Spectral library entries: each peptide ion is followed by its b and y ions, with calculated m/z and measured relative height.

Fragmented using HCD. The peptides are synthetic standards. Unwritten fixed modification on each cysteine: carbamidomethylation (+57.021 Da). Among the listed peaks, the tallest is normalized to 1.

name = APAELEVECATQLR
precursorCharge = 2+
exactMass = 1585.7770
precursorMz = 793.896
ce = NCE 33
|mz|Height|Ion|
|---|---|---|
|1105.531|1.000|y9+|
|877.420|0.930|y7+|
|976.488|0.850|y8+|
|169.097|0.700|b2+|
|1218.615|0.690|y10+|
|369.177|0.610|b4+|
|748.377|0.470|y6+|
|1418.694|0.400|y12+|
|240.134|0.320|b3+|
|1347.657|0.320|y11+|
|175.119|0.250|y1+|
|611.304|0.220|b6+|
|758.377|0.220|y13++|
|482.261|0.170|b5+|
|517.309|0.160|y4+|
|588.346|0.140|y5+|
|288.203|0.090|y2+|
|416.262|0.090|y3+|
|710.372|0.080|b7+|
|839.415|0.030|b8+|
|674.332|0.010|y11++|
|999.445|0.010|b9+|
//

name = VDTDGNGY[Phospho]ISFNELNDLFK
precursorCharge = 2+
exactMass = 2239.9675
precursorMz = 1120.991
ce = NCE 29
|mz|Height|Ion|
|---|---|---|
|1226.605|1.000|y10+|
|1339.689|0.530|y11+|
|1139.573|0.310|y9+|
|992.505|0.300|y8+|
|749.419|0.280|y6+|
|636.335|0.250|y5+|
|294.181|0.220|y2+|
|902.293|0.190|b8+|
|1639.740|0.170|y13+|
|602.242|0.160|b6+|
|878.462|0.150|y7+|
|147.113|0.120|y1+|
|522.292|0.120|y4+|
|215.103|0.110|b2+|
|1582.719|0.110|y12+|
|431.177|0.090|b4+|
//

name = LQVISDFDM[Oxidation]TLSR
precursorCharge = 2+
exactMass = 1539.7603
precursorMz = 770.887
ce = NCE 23
|mz|Height|Ion|
|---|---|---|
|242.150|1.000|b2+|
|1087.472|0.890|y9+|
|341.218|0.740|b3+|
|1299.625|0.720|y11+|
|1200.557|0.690|y10+|
|454.302|0.250|b4+|
|1000.440|0.210|y8+|
|650.316|0.150|y11++|
|885.413|0.140|y7+|
|738.345|0.110|y6+|
|714.345|0.080|y12++|
|262.151|0.070|y2+|
|175.119|0.050|y1+|
|541.334|0.050|b5+|
|623.318|0.050|y5+|
|476.283|0.040|y4+|
|375.235|0.030|y3+|
|600.782|0.030|y10++|
|1279.624|0.030|b11+|
|544.240|0.020|y9++|
|803.430|0.020|b7+|
|918.457|0.020|b8+|
|1366.656|0.020|b12+|
//

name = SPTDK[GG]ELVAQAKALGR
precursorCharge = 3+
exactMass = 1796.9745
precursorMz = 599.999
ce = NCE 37
|mz|Height|Ion|
|---|---|---|
|814.489|1.000|y8+|
|615.394|0.750|y6+|
|416.262|0.670|y4+|
|743.452|0.560|y7+|
|544.357|0.530|y5+|
|913.558|0.400|y9+|
|175.119|0.300|y1+|
|407.748|0.300|y8++|
|185.092|0.290|b2+|
|1026.642|0.250|y10+|
|1155.684|0.210|y11+|
|345.224|0.170|y3+|
|232.140|0.160|y2+|
|401.167|0.130|b4+|
|885.431|0.130|b7+|
|457.283|0.120|y9++|
|578.346|0.120|y11++|
|513.825|0.100|y10++|
|699.415|0.100|y12++|
|756.928|0.100|y13++|
|807.452|0.100|y14++|
|772.347|0.080|b6+|
|308.200|0.070|y6++|
|984.500|0.070|b8+|
|272.682|0.060|y5++|
//

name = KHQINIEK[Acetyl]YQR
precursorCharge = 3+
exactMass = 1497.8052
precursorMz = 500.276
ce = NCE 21
|mz|Height|Ion|
|---|---|---|
|636.346|1.000|y4+|
|765.389|0.780|y5+|
|466.241|0.750|y3+|
|432.240|0.620|b7++|
|517.293|0.560|b8++|
|367.719|0.440|b6++|
|621.347|0.260|b5+|
|439.740|0.220|y6++|
|303.178|0.210|y2+|
|318.677|0.170|y4++|
|383.198|0.160|y5++|
|311.177|0.150|b5++|
|496.762|0.150|y7++|
|734.431|0.150|b6+|
|507.304|0.140|b4+|
|175.119|0.130|y1+|
|878.473|0.130|y6+|
|598.825|0.100|b9++|
|685.862|0.100|y10++|
|863.473|0.090|b7+|
|266.161|0.080|b2+|
|394.220|0.080|b3+|
|553.304|0.080|y8++|
|617.333|0.080|y9++|
|233.624|0.070|y3++|
|662.854|0.070|b10++|
|1033.579|0.040|b8+|
|992.516|0.030|y7+|
//

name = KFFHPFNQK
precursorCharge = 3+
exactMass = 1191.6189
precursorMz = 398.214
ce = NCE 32
|mz|Height|Ion|
|---|---|---|
|633.336|1.000|y5+|
|536.283|0.687|y4+|
|317.171|0.628|y5++|
|389.214|0.510|y3+|
|147.113|0.490|y1+|
|560.298|0.294|b4+|
|385.701|0.255|y6++|
|275.171|0.137|y2+|
|195.111|0.078|y3++|
|276.171|0.078|b2+|
|423.239|0.078|b3+|
|459.235|0.078|y7++|
|459.735|0.078|b7++|
|532.769|0.059|y8++|
|770.394|0.059|y6+|
|918.462|0.059|b7+|
|280.653|0.039|b4++|
//

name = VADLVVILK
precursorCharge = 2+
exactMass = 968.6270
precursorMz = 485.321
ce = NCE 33
|mz|Height|Ion|
|---|---|---|
|799.529|1.000|y7+|
|870.566|0.760|y8+|
|171.113|0.530|b2+|
|373.281|0.370|y3+|
|286.140|0.360|b3+|
|472.349|0.340|y4+|
|498.292|0.330|b5+|
|571.418|0.320|y5+|
|260.197|0.280|y2+|
|399.224|0.260|b4+|
|684.502|0.240|y6+|
|147.113|0.160|y1+|
|597.361|0.030|b6+|
//

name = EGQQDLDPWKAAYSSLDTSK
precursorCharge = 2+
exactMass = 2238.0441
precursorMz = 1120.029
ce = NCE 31
|mz|Height|Ion|
|---|---|---|
|1453.732|1.000|y13+|
|335.193|0.643|y3+|
|1042.505|0.571|y10+|
|786.326|0.447|b7+|
|450.219|0.428|y4+|
|737.368|0.375|y7+|
|900.431|0.339|y8+|
|234.145|0.322|y2+|
|971.468|0.322|y9+|
|558.215|0.303|b5+|
|650.336|0.268|y6+|
|1170.600|0.250|y11+|
|727.370|0.214|y13++|
|563.304|0.179|y5+|
|671.299|0.179|b6+|
|147.113|0.161|y1+|
|443.188|0.161|b4+|
|1055.508|0.143|y19++|
|315.130|0.089|b3+|
|1568.759|0.089|y14+|
|1268.591|0.071|b11+|
|841.425|0.054|y15++|
|1069.458|0.054|b9+|
|1339.628|0.054|b12+|
//

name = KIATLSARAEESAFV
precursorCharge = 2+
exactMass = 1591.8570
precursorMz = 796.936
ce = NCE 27
|mz|Height|Ion|
|---|---|---|
|738.396|1.000|b14++|
|664.862|0.917|b13++|
|1351.685|0.472|y13+|
|265.155|0.250|y2+|
|1066.516|0.250|y10+|
|629.344|0.194|b12++|
|1328.717|0.194|b13+|
|1280.648|0.139|y12+|
|1179.600|0.111|y11+|
|1464.769|0.111|y14+|
|242.186|0.083|b2+|
|585.828|0.083|b11++|
|313.223|0.056|b3+|
|527.355|0.056|b5+|
|979.484|0.056|y9+|
|1041.605|0.056|b10+|
|1170.648|0.056|b11+|
|841.525|0.028|b8+|
|1257.680|0.028|b12+|
//